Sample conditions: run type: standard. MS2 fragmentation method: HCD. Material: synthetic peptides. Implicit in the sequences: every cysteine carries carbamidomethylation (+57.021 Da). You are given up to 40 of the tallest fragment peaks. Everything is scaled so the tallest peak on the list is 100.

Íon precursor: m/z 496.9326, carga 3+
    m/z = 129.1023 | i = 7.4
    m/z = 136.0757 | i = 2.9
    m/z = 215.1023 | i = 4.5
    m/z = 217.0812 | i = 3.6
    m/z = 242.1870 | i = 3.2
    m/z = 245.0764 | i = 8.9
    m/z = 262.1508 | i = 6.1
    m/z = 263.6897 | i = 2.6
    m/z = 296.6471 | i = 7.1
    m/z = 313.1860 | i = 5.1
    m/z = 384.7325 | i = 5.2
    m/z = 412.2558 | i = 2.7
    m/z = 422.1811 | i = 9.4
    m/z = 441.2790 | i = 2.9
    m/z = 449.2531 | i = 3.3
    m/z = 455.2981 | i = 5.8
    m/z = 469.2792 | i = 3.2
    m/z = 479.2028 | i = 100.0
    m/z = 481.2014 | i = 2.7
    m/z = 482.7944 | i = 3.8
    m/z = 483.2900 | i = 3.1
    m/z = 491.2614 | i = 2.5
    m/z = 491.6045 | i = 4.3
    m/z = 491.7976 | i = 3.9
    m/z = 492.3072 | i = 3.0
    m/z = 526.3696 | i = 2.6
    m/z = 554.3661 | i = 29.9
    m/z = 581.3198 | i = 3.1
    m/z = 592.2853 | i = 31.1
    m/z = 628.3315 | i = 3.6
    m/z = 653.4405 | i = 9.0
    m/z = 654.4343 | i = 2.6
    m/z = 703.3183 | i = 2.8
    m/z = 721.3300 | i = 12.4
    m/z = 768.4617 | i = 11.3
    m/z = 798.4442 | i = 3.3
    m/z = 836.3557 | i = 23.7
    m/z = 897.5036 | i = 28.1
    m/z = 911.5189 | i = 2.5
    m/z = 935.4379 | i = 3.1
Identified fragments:
262.1508 y(2)
422.1811 y(3)
479.2028 y(4)
592.2853 y(5)
296.6471 y(5)^2+
721.3300 y(6)
836.3557 y(7)
242.1870 b(2)
455.2981 b(5)
554.3661 b(6)
653.4405 b(7)
768.4617 b(8)
384.7325 b(8)^2+
897.5036 b(9)
449.2531 b(9)^2+
703.3183 y(6)-H2O
526.3696 a(6)
491.2614 parent-NH3^3+
215.1023 int VD
217.0812 int DE-CO
245.0764 int DE
313.1860 int GGVV
Match: LKGGVVVDELGCSR, 98%
Mods: only the fixed ones
Elemental formula: C62H109N19O21S
Theoretical neutral mass: 1487.7766 Da
Mass error: -0.4 ppm
Intensity explained: 84%
Bonds covered: 9 of 13
Neutral mass: 1487.776 Da
Order not shown by the fragments: L1-K2, G3-V5, S13-R14